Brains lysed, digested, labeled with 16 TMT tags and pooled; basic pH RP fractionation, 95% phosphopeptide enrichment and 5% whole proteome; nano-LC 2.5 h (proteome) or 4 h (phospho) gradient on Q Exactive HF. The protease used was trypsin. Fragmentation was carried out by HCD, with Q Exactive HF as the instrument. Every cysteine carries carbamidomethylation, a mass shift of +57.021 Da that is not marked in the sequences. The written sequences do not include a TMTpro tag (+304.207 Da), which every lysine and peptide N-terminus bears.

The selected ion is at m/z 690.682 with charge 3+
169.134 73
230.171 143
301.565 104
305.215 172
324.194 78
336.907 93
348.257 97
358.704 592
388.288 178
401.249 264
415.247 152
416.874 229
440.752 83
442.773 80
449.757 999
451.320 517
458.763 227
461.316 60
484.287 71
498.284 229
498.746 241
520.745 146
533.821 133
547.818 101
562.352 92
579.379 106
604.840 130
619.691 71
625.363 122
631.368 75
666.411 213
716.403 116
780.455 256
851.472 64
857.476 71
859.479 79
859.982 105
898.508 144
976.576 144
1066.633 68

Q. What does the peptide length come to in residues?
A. 12 residues.

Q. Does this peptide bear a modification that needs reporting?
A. Yes. Reportable: phosphorylation on S4 and phosphorylation on S6.

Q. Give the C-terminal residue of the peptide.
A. K, that is, lysine.

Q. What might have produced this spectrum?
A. REGS[+79.9663]LS[+79.9663]PVNSQK
ID confidence: 99%

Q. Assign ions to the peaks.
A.
305.215  cleaved tag
324.194  b3^2
358.704  b4-H3PO4^2
415.247  b5-H3PO4^2
451.320  y1
461.316  b1
498.746  b6-H3PO4^2
562.352  y2-NH3
579.379  y2
666.411  y3
716.403  b4-H3PO4
780.455  y4
976.576  y6

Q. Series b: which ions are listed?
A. b1 and b3.

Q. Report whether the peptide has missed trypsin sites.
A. The number of missed sites is 1: after R1.

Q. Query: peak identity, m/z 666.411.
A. Peak m/z 666.411 -> y3: the last 3 residues (SQK), charge 1+.